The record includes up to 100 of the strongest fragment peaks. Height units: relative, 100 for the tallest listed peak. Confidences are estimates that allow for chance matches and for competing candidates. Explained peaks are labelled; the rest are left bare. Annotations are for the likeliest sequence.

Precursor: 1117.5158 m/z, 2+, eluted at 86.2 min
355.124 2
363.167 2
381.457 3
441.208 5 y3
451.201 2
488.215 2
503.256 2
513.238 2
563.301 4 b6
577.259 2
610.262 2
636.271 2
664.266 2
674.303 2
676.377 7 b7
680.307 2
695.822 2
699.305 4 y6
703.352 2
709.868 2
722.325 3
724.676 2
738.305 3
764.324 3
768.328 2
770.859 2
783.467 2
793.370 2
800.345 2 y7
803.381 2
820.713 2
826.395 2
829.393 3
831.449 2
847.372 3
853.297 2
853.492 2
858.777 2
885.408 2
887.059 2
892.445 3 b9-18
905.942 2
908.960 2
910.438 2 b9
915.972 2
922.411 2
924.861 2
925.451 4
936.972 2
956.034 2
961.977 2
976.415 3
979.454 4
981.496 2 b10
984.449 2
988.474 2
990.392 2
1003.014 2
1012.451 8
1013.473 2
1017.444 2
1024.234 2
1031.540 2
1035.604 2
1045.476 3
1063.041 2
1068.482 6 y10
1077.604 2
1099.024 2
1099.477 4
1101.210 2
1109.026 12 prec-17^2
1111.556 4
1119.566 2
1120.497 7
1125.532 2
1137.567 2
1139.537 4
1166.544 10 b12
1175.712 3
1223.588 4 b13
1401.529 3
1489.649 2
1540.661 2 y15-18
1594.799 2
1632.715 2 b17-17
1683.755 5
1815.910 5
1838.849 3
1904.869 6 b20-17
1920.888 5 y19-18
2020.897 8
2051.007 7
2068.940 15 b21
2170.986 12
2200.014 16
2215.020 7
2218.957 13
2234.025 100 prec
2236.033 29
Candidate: HTGPGILSM[Oxidation]ANAGPNTNGSQFF
Posterior probability: 0.90
Elemental formula: C96H144N28O32S; Precursor error: -2.3 ppm; Share of listed intensity explained: 42%; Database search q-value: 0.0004; Protein match: Peptidyl-prolyl cis-trans isomerase A (PPIA, P62937); Protein's organism: Homo sapiens; Specificity: one end was not made by the enzyme

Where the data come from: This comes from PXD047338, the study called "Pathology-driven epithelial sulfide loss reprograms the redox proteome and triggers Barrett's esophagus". The sample under study is from Homo sapiens. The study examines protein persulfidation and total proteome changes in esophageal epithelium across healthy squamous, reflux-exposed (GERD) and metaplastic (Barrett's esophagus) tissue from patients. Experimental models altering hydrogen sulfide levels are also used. The sample: material: esophageal biopsy. Enzyme used for proteolysis: trypsin. Run on timsTOF Pro 2.